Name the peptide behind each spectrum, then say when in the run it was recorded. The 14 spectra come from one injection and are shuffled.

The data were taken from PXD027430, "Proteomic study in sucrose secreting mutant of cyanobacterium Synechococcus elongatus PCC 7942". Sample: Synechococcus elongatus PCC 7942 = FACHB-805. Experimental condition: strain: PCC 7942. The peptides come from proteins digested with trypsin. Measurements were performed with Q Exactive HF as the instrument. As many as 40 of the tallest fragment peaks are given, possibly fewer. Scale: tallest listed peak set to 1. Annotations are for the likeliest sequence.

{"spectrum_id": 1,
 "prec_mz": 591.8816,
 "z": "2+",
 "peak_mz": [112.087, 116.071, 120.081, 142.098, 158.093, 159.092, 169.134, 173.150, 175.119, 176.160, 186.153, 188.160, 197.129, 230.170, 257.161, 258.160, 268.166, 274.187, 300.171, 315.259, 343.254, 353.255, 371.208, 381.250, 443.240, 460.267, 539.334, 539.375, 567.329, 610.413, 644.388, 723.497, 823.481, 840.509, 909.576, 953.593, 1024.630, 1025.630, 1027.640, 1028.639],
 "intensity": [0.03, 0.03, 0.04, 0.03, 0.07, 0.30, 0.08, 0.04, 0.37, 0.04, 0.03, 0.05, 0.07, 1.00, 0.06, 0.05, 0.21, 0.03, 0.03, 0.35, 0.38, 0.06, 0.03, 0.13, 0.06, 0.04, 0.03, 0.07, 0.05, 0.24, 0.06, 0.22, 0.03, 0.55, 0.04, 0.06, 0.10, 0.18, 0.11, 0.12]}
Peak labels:
immonium R-NH3	112.087
y1-NH3	158.093
immonium W	159.092
int PV-CO	169.134
y1	175.119
int PV	197.129
whole tag	230.170
y2-NH3	257.161
int PVA	268.166
y2	274.187
int LW	300.171
a1	315.259
b1	343.254
int ALW	371.208
int PVAL	381.250
y3-NH3	443.240
y3	460.267
b3	539.375
int PVALW	567.329
b4	610.413
y5	644.388
b5	723.497
y7-NH3	823.481
y7	840.509
b6	909.576
Peptide: [TMT6plex]-LPVALWVR (firm, 99%)
Recorded at 76.4 min

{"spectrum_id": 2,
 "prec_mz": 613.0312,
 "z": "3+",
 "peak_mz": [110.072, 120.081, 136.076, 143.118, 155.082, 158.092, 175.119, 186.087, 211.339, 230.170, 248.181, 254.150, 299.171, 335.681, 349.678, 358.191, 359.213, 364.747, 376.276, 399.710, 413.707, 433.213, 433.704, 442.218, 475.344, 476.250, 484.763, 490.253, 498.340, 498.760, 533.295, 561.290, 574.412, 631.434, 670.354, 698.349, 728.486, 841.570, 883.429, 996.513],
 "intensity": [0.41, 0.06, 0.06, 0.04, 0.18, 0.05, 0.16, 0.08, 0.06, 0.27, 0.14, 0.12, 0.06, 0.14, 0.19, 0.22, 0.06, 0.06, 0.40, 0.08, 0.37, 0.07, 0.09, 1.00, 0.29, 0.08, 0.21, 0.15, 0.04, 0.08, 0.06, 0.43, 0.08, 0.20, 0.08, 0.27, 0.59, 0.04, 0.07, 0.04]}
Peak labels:
immonium H	110.072
int PG	155.082
int QG-CO	158.092
int QG	186.087
whole tag	230.170
int PGV	254.150
int QGL	299.171
b4++	349.678
b1	359.213
y5++	364.747
y1	376.276
b5++	413.707
b6-H2O++	433.213
b6-NH3++	433.704
b6++	442.218
y2	475.344
b2	490.253
b7++	498.760
a3	533.295
b3	561.290
y3	574.412
y4	631.434
a4	670.354
b4	698.349
y5	728.486
y6	841.570
b6	883.429
b7	996.513
Peptide: [TMT6plex]-EMAHQGLLPGVVK[TMT6plex] (firm, 99%)
Recorded at 47.3 min

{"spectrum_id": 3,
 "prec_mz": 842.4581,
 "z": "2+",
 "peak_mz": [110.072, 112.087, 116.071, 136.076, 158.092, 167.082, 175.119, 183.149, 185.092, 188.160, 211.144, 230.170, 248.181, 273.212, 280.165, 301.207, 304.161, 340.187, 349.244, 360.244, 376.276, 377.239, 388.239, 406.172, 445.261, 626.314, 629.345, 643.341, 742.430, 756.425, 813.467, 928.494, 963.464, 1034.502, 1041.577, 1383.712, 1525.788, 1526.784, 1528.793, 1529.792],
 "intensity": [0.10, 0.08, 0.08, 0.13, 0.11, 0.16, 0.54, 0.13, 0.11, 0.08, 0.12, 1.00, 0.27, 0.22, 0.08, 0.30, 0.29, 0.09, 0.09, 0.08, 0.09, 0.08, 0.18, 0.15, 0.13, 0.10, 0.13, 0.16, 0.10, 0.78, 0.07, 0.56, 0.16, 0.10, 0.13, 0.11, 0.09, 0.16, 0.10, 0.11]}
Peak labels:
immonium R-NH3	112.087
y1-NH3	158.092
int PS-H2O	167.082
y1	175.119
int LP-CO	183.149
int PS	185.092
int LP	211.144
whole tag	230.170
a1	273.212
b1	301.207
y2	304.161
int PLE	340.187
a2	360.244
b2	388.239
b3	445.261
y5-NH3	626.314
b5	629.345
y5	643.341
b6	742.430
y6	756.425
b7	813.467
b8	928.494
b9	1041.577
y13	1383.712
Peptide: [TMT6plex]-ASGPSLADLPLEER (firm, 99%)
Recorded at 61.7 min

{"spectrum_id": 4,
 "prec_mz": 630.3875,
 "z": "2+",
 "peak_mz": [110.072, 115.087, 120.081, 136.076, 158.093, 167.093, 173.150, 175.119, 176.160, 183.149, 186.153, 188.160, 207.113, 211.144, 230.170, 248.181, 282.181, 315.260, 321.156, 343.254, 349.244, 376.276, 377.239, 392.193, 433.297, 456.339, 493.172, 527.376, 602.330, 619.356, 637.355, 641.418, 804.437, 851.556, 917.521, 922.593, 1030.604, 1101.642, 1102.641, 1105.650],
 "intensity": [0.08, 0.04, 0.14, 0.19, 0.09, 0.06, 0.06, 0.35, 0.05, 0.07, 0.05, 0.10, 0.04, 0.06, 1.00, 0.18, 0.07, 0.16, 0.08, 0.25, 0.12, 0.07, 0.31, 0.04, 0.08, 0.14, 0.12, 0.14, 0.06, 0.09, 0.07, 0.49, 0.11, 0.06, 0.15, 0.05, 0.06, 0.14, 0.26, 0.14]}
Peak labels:
immonium Y	136.076
y1-NH3	158.093
y1	175.119
int PL-CO	183.149
int PL	211.144
whole tag	230.170
int PLA	282.181
a1	315.260
y2-NH3	321.156
b1	343.254
y3-NH3	392.193
b2	456.339
b3	527.376
y5-NH3	602.330
y5	619.356
b4	641.418
y7	804.437
b6	851.556
y8	917.521
b7	922.593
Peptide: [TMT6plex]-LIANPLAYR (firm, 99%)
Recorded at 61.2 min

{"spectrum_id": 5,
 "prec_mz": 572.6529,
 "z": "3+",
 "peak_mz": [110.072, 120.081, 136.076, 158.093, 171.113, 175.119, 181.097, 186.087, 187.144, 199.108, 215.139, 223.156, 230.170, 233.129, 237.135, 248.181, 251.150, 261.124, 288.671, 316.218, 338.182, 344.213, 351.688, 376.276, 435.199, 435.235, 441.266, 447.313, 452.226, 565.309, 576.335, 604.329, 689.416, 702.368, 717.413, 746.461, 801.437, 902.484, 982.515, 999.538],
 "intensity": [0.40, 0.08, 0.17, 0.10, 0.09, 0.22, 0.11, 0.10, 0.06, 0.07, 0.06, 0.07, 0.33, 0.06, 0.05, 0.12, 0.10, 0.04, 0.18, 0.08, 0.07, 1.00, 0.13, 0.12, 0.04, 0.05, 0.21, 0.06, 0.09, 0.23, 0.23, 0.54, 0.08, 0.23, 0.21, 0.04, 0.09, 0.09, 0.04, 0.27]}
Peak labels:
immonium H	110.072
immonium Y	136.076
y1-NH3	158.093
int PT-CO	171.113
y1	175.119
int PT-H2O	181.097
int PT	199.108
int HL-CO	223.156
whole tag	230.170
int PY-CO	233.129
int VH	237.135
int HL	251.150
int PY	261.124
a1	316.218
y2	338.182
b1	344.213
y5++	351.688
y3-NH3	435.199
int PTVH	435.235
b2	441.266
y3	452.226
y4	565.309
b3	604.329
a4	689.416
y5	702.368
b4	717.413
y6	801.437
y7	902.484
y8-NH3	982.515
y8	999.538
Peptide: [TMT6plex]-NPYIPTVHLNYR (firm, 99%)
Recorded at 48.7 min

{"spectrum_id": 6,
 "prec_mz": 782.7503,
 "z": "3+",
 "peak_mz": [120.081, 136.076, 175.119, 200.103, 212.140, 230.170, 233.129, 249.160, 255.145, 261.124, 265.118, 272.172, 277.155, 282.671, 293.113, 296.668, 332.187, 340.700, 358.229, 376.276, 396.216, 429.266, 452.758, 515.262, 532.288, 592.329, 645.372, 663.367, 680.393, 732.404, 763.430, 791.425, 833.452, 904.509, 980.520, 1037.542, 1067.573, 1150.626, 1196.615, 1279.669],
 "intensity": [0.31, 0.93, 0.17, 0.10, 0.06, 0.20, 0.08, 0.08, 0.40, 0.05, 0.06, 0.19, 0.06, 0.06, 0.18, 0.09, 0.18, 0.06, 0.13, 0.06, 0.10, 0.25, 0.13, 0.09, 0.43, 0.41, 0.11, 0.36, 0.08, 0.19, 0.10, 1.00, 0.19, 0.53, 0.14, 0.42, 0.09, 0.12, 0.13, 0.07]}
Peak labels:
immonium F	120.081
immonium Y	136.076
y1	175.119
int AQ	200.103
whole tag	230.170
int PY-CO	233.129
int LY-CO	249.160
y2-NH3	255.145
int PY	261.124
int YE-CO	265.118
y2	272.172
int LY	277.155
int YE	293.113
b1	358.229
b2	429.266
y4-NH3	515.262
y4	532.288
b3	592.329
y5	645.372
b4	663.367
y6	732.404
a5	763.430
b5	791.425
y7	833.452
b6	904.509
y8	980.520
y9	1037.542
b7	1067.573
y10	1150.626
b8	1196.615
y11	1279.669
Peptide: [TMT6plex]-QAYAQLYELGFTSLPYPR (firm, 99%)
Recorded at 89.5 min

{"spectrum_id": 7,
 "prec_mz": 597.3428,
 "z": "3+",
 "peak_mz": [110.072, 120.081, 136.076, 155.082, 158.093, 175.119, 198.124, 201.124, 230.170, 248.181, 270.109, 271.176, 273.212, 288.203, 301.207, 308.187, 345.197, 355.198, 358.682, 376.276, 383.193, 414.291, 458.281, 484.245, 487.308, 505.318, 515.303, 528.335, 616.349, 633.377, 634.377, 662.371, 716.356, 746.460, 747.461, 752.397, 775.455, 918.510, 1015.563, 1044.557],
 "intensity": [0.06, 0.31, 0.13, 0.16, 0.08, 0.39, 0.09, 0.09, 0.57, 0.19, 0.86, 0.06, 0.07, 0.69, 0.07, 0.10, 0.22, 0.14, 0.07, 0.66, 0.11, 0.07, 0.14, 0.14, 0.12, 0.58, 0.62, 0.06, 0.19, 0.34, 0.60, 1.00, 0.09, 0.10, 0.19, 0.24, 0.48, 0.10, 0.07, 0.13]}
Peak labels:
immonium F	120.081
int PG	155.082
whole tag	230.170
int PGD	270.109
y3-H2O++	308.187
b1	345.197
y1	376.276
int LPGD	383.193
b2	458.281
a3	487.308
y2	505.318
b3	515.303
y3-NH3	616.349
y3	633.377
a4	634.377
b4	662.371
y4	746.460
a5	747.461
b5	775.455
y6	918.510
y7	1015.563
b8	1044.557
Peptide: [TMT6plex]-DLGFLPGDLQEK[TMT6plex] (firm, 99%)
Recorded at 75.5 min

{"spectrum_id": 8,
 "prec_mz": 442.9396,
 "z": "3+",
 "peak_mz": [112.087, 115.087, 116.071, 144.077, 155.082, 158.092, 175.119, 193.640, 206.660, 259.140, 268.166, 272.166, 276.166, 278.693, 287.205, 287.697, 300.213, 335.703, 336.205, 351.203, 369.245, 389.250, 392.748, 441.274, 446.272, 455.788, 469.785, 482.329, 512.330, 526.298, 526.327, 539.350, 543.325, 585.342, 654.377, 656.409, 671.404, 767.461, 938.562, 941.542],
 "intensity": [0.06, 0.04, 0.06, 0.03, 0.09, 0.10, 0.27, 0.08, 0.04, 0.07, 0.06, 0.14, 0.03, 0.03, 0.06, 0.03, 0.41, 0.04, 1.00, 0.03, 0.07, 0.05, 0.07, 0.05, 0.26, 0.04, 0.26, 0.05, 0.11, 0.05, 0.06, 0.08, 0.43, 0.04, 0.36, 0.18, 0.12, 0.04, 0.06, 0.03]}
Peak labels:
immonium R-NH3	112.087
int PG	155.082
y1-NH3	158.092
y1	175.119
b1++	193.640
y2-NH3	259.140
int LPG	268.166
y5++	272.166
y2	276.166
b3++	278.693
b4++	336.205
y3	389.250
b5++	392.748
b6++	441.274
y4	446.272
b7++	469.785
b2-NH3	482.329
y5-NH3	526.298
b8++	526.327
b3-NH3	539.350
y5	543.325
b4-NH3	654.377
y6	656.409
b4	671.404
b5-NH3	767.461
b7	938.562
y9	941.542
Peptide: [TMT6plex]-RLGDLPGLTR (firm, 99%)
Recorded at 41.5 min

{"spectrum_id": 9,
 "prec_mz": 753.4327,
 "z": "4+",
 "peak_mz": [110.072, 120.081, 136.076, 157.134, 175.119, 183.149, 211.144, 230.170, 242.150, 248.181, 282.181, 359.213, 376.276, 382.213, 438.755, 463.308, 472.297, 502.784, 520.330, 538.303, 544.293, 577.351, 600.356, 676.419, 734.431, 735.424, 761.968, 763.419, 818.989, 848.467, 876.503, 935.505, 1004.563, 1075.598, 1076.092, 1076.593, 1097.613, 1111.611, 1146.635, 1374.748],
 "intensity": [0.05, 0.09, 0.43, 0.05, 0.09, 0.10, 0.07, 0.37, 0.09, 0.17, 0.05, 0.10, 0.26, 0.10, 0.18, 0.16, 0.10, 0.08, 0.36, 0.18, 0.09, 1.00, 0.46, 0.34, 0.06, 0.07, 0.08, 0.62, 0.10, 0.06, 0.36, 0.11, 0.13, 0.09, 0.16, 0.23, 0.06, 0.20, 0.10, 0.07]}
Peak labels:
immonium Y	136.076
int PL-CO	183.149
int PL	211.144
whole tag	230.170
int LQ	242.150
int PLA	282.181
b1	359.213
y1	376.276
y2	463.308
b2	472.297
y3	520.330
y4	577.351
b3	600.356
y5	676.419
a4	735.424
y13++	761.968
b4	763.419
y14++	818.989
b5	876.503
b14++	935.505
b6	1004.563
b7	1075.598
b17++	1076.092
b17++ iso1	1076.593
b18++	1111.611
b8	1146.635
b10	1374.748
Peptide: [TMT6plex]-ELQYLQAAIDNPQRPLAAIVGGSK[TMT6plex] (firm, 99%)
Recorded at 83.8 min

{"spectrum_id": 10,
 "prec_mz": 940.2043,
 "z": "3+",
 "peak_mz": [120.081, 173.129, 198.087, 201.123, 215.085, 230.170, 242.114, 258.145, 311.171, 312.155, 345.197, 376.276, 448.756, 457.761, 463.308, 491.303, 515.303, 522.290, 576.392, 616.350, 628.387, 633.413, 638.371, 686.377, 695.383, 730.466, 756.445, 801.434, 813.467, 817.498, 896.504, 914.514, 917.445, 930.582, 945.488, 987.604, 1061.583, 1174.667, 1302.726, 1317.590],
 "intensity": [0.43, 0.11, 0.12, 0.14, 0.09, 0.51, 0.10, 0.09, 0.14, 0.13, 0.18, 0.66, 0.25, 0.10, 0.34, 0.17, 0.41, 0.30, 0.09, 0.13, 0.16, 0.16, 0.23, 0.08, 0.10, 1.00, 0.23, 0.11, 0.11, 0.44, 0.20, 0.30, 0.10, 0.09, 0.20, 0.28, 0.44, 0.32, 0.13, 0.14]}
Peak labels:
immonium F	120.081
int SL-CO	173.129
int SL	201.123
whole tag	230.170
int SPG	242.114
int SLG	258.145
y1	376.276
y2	463.308
b3	515.303
y3	576.392
b4	628.387
y4	633.413
y5	730.466
b5	756.445
b6	813.467
y6	817.498
b7-H2O	896.504
b7	914.514
y7	930.582
y8	987.604
b8	1061.583
b9	1174.667
b10	1302.726
Peptide: [TMT6plex]-GIDLQGTFIQSLESLGLSPGLSK[TMT6plex] (firm, 99%)
Recorded at 115.1 min

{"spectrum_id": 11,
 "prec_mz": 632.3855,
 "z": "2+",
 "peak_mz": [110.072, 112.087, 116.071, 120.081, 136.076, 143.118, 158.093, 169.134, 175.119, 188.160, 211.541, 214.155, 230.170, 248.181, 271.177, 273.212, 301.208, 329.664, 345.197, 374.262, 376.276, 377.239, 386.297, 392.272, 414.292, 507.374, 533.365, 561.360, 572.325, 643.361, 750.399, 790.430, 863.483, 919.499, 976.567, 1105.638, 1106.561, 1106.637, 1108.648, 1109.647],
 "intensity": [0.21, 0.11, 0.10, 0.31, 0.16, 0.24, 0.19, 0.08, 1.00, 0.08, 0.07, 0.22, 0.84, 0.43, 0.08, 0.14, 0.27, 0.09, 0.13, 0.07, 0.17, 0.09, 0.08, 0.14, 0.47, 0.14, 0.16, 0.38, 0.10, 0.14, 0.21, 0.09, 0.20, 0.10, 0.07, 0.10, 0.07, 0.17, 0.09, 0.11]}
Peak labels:
immonium R-NH3	112.087
immonium F	120.081
y1-NH3	158.093
y1	175.119
whole tag	230.170
y2-NH3	271.177
b1	377.239
b5	750.399
b6	863.483
b7	976.567
Peptide: [TMT6plex]-FQSTGLLLR (firm, 99%)
Further peaks fit a co-eluting peptide: [TMT6plex]-DLNAFALDR, charge 2, m/z 632.35; its peaks: b3 572.325, b4 643.361, b5 790.430, y8 919.499
Recorded at 58.3 min

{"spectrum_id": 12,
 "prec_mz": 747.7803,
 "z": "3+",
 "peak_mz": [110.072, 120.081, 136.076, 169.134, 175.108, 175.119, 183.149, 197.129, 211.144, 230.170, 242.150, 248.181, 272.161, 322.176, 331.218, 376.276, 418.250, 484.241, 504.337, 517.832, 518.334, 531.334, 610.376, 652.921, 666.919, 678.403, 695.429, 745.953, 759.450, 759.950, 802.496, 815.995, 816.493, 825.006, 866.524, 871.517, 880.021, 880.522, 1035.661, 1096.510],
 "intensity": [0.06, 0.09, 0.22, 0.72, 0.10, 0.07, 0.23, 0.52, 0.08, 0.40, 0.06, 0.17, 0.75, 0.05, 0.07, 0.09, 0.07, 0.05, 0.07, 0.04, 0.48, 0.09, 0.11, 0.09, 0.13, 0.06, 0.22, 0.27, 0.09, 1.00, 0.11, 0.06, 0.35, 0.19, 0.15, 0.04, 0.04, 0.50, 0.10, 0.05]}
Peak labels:
immonium F	120.081
int PV-CO	169.134
y2	175.108
int PL-CO	183.149
int PV	197.129
int PL	211.144
whole tag	230.170
int LQ	242.150
y3	272.161
b1	331.218
b2	418.250
int PSLGE	484.241
b5++	518.334
b3	531.334
b7++	610.376
b8++	666.919
b4	678.403
b9++	695.429
b10++	759.950
b11++	816.493
b12-H2O++	871.517
b12++	880.522
b5	1035.661
Peptide: [TMT6plex]-TSIFK[TMT6plex]PSLGELQPLPVG (firm, 99%)
Recorded at 85.0 min

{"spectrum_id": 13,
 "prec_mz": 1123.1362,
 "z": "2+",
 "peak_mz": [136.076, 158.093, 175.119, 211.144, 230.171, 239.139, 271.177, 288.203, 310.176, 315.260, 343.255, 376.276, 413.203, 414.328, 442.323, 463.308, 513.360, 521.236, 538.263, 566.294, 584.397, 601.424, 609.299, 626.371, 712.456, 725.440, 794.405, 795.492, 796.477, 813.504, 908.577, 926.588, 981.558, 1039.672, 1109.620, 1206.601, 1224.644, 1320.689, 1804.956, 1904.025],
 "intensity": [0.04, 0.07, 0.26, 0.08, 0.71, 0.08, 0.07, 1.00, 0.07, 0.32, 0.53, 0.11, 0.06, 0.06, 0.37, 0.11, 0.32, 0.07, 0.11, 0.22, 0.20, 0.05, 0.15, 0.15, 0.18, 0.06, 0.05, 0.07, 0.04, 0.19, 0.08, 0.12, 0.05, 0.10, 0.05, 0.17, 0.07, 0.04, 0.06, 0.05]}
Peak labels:
immonium Y	136.076
y1-NH3	158.093
y1	175.119
int LP	211.144
whole tag	230.171
y2-NH3	271.177
y2	288.203
a1	315.260
b1	343.255
int PSVE	413.203
a2	414.328
b2	442.323
b3	513.360
y4	566.294
b4	584.397
b5	712.456
y6	794.405
b6-H2O	795.492
b6-NH3	796.477
b6	813.504
b7-H2O	908.577
b7	926.588
b8	1039.672
y10	1206.601
Peptide: [TMT6plex]-IVAAQTLLPSVELDYDLR (firm, 99%)
Recorded at 91.5 min

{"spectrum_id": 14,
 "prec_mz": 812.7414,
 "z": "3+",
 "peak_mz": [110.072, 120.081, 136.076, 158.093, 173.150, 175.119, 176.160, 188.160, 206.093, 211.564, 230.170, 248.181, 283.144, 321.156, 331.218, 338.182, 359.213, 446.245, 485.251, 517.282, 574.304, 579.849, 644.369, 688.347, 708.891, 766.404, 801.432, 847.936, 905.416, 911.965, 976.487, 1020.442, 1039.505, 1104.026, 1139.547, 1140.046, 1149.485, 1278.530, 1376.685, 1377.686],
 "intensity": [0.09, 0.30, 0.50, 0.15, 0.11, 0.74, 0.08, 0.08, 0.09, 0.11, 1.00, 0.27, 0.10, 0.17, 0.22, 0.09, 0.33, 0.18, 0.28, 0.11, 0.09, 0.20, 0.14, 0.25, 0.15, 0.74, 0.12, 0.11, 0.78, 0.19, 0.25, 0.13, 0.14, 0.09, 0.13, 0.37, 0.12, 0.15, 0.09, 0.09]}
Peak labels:
immonium F	120.081
immonium Y	136.076
y1-NH3	158.093
y1	175.119
whole tag	230.170
y2-NH3	321.156
a1	331.218
y2	338.182
b1	359.213
b2	446.245
y3	485.251
b3	517.282
b4	574.304
b7++	579.849
b8++	644.369
b5	688.347
b9++	708.891
b10++	766.404
b6	801.432
b11++	847.936
y6	905.416
b12++	911.965
b13++	976.487
y7	1020.442
y15++	1039.505
y8	1149.485
y9	1278.530
Peptide: [TMT6plex]-ESAGNLK[TMT6plex]EEDYQEFYR (firm, 99%)
Recorded at 47.7 min